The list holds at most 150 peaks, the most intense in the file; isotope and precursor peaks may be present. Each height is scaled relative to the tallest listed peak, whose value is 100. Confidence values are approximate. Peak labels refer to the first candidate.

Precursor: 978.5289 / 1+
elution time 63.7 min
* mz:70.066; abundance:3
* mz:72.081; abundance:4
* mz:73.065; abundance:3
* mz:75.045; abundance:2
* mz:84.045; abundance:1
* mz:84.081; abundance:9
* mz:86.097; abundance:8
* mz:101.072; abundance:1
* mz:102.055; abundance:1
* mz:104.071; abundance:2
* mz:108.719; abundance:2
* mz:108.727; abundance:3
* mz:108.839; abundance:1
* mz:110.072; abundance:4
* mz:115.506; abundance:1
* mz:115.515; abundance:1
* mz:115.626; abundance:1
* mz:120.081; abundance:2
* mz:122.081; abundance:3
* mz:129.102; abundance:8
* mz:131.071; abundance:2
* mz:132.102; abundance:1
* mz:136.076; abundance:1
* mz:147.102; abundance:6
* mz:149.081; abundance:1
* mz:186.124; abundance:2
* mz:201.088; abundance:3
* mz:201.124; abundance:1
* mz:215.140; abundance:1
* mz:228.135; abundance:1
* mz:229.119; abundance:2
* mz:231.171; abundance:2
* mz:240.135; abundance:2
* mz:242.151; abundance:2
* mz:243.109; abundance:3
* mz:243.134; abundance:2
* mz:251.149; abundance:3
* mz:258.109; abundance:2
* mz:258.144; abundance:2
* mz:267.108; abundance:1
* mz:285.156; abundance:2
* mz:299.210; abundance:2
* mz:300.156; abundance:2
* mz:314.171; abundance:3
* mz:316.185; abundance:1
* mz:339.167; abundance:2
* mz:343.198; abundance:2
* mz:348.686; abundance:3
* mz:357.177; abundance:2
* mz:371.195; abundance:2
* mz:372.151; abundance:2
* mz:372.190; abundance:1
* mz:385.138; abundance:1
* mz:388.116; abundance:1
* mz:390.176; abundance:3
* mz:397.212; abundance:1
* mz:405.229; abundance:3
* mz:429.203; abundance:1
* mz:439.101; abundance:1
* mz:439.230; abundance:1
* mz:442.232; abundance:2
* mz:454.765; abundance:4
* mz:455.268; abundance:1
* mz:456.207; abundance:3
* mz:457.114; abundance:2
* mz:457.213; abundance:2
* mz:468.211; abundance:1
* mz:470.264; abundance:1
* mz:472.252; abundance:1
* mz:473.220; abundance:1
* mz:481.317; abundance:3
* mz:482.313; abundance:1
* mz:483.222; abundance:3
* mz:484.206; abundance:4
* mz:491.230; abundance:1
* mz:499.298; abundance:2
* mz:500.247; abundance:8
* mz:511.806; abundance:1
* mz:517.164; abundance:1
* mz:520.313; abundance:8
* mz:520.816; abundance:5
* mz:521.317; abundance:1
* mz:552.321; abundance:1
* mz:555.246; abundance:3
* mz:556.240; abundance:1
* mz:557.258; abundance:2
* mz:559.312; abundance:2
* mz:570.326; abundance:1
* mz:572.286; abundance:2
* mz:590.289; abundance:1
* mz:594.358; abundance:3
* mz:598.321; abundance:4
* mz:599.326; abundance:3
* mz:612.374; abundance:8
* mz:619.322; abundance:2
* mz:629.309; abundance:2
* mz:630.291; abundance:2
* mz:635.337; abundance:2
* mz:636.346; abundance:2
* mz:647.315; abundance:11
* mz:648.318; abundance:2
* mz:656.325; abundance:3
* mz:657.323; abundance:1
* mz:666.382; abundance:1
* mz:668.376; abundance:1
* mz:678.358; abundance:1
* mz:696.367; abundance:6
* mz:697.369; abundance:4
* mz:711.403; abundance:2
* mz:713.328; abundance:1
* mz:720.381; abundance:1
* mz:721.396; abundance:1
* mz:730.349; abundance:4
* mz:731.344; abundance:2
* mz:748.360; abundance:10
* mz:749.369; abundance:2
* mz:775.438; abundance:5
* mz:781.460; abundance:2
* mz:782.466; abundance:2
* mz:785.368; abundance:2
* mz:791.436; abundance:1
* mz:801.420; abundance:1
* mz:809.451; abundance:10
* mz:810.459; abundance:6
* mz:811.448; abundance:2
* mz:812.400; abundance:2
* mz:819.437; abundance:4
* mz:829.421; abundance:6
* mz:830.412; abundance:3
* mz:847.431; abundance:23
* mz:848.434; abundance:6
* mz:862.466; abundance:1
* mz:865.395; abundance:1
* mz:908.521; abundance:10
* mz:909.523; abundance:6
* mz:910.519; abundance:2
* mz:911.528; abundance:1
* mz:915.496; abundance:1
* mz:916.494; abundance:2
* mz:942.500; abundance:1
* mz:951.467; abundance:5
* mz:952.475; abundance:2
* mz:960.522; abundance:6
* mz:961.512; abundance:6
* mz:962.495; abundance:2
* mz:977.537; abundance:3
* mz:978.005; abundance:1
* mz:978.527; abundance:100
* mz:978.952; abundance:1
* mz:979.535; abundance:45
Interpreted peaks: 978.527: precursor | 979.535: precursor iso1 | 847.431: b8 | 647.315: b6 | 748.360: b7 | 84.081: immonium K-NH3 | 86.097: immonium L/I | 500.247: b5 | 961.512: precursor-NH3 | 829.421: b8-H2O | 960.522: precursor-H2O | 848.434: b8 iso1 | 730.349: b7-H2O | 819.437: a8 | 72.081: immonium V | 830.412: b8-NH3 | 483.222: b5-NH3 | 243.109: internal NGA | 390.176: internal NGAF | 629.309: b6-H2O | 630.291: b6-NH3 | 648.318: b6 iso1 | 619.322: a6 | 258.144: b2 | 749.369: b7 iso1 | 231.171: y2 | 120.081: immonium F | 372.151: internal ENGA | 84.045: immonium E-H2O | 372.190: b3 | 132.102: y1 | 721.396: y7 | 102.055: immonium E | 472.252: a5 | 429.203: b4
Candidates, best first:
- KENGAFTVL: near certain
Modifications: none
Elemental formula: C44H71N11O14
Error: +3.5 ppm
Source protein: Isoleucine--tRNA ligase, cytoplasmic (IARS1, P41252)
Protein's organism: Homo sapiens
Precursor neutral mass: 977.522 Da
Stretches of unproven order: K1-E2

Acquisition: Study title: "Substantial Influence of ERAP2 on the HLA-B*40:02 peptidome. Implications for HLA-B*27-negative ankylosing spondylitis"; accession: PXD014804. The sample analysed here came from Homo sapiens. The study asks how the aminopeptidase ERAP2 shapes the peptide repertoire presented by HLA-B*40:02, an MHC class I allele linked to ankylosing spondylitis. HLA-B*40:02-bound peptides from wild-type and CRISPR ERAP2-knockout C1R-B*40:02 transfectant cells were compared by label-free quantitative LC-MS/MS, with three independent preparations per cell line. Sample preparation did not include digestion with a protease. Spectra were acquired by HCD fragmentation; the instrument was Q Exactive.